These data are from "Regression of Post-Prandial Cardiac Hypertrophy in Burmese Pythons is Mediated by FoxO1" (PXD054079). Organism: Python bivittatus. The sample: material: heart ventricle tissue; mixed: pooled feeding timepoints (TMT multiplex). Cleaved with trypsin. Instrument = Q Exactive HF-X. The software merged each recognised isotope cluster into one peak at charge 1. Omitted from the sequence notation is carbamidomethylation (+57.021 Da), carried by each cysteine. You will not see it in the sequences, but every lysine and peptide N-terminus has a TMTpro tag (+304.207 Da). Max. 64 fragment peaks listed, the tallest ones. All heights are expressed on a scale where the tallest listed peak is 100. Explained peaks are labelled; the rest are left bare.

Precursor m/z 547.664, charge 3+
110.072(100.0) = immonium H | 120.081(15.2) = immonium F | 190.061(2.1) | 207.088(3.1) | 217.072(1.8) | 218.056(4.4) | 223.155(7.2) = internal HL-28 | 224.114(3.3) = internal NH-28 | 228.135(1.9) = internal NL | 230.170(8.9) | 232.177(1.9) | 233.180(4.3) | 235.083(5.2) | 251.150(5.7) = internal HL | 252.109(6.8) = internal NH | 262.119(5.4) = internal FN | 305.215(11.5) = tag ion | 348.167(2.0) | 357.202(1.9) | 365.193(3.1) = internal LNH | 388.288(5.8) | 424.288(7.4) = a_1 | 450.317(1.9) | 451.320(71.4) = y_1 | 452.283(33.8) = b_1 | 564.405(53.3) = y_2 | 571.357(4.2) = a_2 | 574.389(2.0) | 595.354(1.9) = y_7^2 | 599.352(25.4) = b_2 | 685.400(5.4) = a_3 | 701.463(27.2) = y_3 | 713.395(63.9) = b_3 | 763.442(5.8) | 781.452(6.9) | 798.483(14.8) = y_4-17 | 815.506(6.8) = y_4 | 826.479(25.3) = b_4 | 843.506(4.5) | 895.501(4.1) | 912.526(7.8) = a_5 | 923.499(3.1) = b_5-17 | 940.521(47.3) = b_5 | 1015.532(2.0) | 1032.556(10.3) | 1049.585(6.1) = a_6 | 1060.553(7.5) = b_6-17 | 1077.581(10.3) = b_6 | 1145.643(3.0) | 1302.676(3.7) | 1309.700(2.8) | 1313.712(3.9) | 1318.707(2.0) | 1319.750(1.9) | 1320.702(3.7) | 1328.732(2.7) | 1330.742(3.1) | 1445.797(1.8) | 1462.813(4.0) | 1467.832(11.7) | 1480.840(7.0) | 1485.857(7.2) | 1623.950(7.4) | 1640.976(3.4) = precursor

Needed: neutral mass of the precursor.
With 1.00728 as the proton mass, (m/z − 1.00728) × 3 = 1639.970 Da.

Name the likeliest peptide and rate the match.
1) FFNLNHLK (99%)

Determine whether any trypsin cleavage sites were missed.
Count: 0.

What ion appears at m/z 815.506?
That's y_4 at m/z 815.506, in other words the last 4 residues (NHLK), charge 1+.

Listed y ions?
y1, y2, y3, y4 and y7.

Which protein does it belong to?
Cytoplasmic aconitate hydratase (LOC103055484, A0A9F5J0C0), residues 21 to 28.